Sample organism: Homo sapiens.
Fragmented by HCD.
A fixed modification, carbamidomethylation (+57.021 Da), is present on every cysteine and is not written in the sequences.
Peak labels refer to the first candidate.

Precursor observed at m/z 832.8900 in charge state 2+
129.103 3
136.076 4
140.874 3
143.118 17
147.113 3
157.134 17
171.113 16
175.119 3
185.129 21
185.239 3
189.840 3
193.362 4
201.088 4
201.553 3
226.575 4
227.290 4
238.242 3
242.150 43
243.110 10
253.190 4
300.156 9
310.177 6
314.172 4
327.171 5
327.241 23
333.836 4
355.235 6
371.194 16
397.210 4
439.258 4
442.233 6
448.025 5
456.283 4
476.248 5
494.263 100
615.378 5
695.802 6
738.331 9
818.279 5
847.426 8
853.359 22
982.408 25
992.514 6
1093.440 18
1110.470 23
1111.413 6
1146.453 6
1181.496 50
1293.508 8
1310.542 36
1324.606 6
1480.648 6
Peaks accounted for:
  129.103 y1-H2O
  136.076 imm(Y)
  143.118 int LG-CO
  147.113 y1
  157.134 a2
  171.113 int LG
  185.129 b2
  201.088 int EA
  242.150 b3
  300.156 int GLE
  310.177 y2
  314.172 int LEA
  327.241 a4
  355.235 b4
  371.194 int GLEA
  397.210 y3
  442.233 int LEAQ
  476.248 y4-H2O
  494.263 y4
  738.331 y6
  853.359 y7
  982.408 y8
  1093.440 y9-NH3
  1110.470 y9
  1181.496 y10
  1293.508 y11-NH3
  1310.542 y11
  1480.648 y13
Peptide: ALGLEAQEDEDPSYK (0.99)
Modified residues: none
Formula: C71H109N17O29
Mass error: +4.6 ppm
Measured neutral mass: 1663.765 Da
Order not fixed by the main ion series: A1-L2, E10-D11